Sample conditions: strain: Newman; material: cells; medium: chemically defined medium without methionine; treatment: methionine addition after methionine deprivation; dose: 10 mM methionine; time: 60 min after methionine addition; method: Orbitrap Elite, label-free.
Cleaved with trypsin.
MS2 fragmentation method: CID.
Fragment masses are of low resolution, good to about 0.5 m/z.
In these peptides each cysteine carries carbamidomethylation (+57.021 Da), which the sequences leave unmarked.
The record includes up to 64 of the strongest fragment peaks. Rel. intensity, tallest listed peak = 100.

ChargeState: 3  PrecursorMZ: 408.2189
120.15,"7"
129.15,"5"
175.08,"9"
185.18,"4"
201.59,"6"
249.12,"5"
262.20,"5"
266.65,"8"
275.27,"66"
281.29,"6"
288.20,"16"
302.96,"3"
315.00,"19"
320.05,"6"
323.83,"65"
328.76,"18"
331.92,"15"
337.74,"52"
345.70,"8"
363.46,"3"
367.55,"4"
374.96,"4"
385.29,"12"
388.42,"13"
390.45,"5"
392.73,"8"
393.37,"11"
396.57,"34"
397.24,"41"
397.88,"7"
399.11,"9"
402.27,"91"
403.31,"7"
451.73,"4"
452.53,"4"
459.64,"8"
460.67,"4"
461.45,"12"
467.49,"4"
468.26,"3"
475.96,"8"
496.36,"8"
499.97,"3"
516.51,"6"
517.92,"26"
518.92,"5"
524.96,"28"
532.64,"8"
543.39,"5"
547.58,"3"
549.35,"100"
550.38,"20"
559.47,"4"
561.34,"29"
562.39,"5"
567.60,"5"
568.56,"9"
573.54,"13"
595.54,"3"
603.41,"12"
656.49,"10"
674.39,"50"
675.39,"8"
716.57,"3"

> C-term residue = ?
R, arginine.

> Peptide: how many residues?
It contains 10 residues.

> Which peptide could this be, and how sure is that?
SSKEELFNLR (confidence 99%)

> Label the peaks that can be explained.
288.20 [y2] | 402.27 [y3] | 549.35 [y4] | 331.92 [y5++] | 396.57 [y6++] | 568.56 [y9++] | 561.34 [b5] | 281.29 [b5++] | 674.39 [b6] | 337.74 [b6++] | 385.29 [y3-NH3] | 328.76 [b6-H2O++] | 175.08 [b2 or y1] | 275.27 [a3 or y4++] | 524.96 [y8++ or b9++] | 120.15 [immonium F] | 403.31 [y3 M+1] | 550.38 [y4 M+1] | 562.39 [b5 M+1] | 675.39 [b6 M+1]

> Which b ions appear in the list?
b5 and b6.

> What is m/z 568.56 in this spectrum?
m/z 568.56 is due to y9++, that is, the last 9 residues (SKEELFNLR), charge 2+.